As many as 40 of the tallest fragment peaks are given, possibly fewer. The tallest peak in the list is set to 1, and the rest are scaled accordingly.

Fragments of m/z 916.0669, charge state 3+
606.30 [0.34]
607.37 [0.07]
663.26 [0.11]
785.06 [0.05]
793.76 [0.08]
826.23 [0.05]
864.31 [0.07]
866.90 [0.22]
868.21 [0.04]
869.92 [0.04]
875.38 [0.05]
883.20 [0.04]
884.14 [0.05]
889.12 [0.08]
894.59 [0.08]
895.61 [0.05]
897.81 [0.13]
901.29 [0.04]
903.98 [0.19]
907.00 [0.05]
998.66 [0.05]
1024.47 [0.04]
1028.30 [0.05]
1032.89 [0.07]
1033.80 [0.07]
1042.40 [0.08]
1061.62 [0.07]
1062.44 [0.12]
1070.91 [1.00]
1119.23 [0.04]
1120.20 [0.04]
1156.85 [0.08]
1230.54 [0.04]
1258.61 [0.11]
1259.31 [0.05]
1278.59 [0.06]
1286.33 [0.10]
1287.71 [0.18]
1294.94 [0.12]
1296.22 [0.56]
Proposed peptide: unidentified
Measured neutral mass: 2745.179 Da

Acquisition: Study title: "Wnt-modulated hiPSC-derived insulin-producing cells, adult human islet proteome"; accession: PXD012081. Sample organism: Homo sapiens. Sample conditions: run type: fraction series; material: hiPSC-derived pancreatic endocrine cells and adult pancreatic islets (mixed in TMT pool); extract: basic pH reversed-phase peptide fraction. enzyme=trypsin. Precursors were fragmented using CID; instrument: Orbitrap Fusion. Low-resolution MS/MS; allow 0.5 m/z on fragment masses.